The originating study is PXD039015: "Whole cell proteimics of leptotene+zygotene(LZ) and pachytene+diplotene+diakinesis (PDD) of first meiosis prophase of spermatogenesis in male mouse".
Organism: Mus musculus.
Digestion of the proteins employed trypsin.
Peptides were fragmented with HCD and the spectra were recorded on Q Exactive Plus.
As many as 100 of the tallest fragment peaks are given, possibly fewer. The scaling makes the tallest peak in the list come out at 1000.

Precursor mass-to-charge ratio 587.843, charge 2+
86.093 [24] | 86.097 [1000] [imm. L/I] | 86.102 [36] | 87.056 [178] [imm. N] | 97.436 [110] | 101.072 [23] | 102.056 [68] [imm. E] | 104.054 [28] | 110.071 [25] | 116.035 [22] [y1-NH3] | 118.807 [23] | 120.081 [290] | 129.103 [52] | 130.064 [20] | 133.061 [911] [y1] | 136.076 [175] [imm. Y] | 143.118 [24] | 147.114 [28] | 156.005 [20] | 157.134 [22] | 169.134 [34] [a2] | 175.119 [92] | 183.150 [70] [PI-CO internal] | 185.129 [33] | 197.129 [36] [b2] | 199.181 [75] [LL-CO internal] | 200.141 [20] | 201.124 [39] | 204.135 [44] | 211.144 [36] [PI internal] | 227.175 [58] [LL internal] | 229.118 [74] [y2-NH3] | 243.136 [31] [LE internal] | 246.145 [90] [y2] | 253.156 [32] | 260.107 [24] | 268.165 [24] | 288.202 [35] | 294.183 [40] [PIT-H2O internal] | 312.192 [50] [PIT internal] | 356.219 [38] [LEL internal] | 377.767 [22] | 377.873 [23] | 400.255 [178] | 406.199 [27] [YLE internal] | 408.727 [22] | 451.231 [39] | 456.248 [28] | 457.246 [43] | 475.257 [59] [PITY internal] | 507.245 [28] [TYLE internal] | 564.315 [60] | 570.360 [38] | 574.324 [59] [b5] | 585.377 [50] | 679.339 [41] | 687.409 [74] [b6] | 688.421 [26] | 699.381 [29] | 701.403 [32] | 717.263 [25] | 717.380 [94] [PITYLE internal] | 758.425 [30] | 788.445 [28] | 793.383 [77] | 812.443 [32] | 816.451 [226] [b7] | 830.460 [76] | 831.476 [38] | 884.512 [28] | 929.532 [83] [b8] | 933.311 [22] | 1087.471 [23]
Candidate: VPITYLELLN (confidence 0.99)
Mods: none | Molecular formula: C56H91N11O16 | Calculated monoisotopic mass: 1173.6645 Da | Matched intensity: 64% | Backbone bonds with an ion: 6 of 9 | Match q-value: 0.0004 | Organism: Mus musculus | Stretches of unproven order: V1-P2, I3-Y5